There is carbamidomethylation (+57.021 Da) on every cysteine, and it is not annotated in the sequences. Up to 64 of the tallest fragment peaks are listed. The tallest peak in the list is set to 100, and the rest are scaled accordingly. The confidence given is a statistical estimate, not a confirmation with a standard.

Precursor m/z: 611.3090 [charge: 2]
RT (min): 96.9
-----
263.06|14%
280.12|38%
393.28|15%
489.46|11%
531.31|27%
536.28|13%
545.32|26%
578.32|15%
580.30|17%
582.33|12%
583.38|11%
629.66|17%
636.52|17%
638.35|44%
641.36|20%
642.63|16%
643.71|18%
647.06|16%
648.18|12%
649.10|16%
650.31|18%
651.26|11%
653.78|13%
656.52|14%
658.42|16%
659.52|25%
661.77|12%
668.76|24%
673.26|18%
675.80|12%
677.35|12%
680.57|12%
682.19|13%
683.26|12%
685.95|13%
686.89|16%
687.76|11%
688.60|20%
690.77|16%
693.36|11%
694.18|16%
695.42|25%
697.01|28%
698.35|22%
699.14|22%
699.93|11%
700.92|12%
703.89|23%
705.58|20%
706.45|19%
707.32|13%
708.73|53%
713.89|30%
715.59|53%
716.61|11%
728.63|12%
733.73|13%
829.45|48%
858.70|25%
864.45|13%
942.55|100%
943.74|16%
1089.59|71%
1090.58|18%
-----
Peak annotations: 280.12 y2 +FN; 393.28 y3 +L; 864.45 y7; 829.45 b7; 942.55 b8 +L; 1089.59 b9 +F; 698.35 b6-H2O; 943.74 b8 13C; 1090.58 b9 13C
Best match: DEIDRSLLFN - very strong
Molecular formula: C53H84N14O19; Monoisotopic mass: 1220.6037 Da; Mass error: -0.2 ppm; Explained intensity: 25%; Bond coverage: 4 of 9; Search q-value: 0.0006; From protein: Putative zinc protease mug138 (mug138, O14077); Precursor neutral mass: 1220.603 Da

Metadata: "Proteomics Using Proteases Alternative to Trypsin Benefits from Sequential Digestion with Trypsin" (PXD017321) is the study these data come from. The sample was prepared from Schizosaccharomyces pombe OY26. The sample: strain: oy26; material: whole cell lysate; extract: in-gel digest with AspN. Digestion: Asp-N. Spectra were recorded on LTQ Orbitrap Elite using CID fragmentation. Fragments were measured at unit resolution, so match them within 0.5 m/z.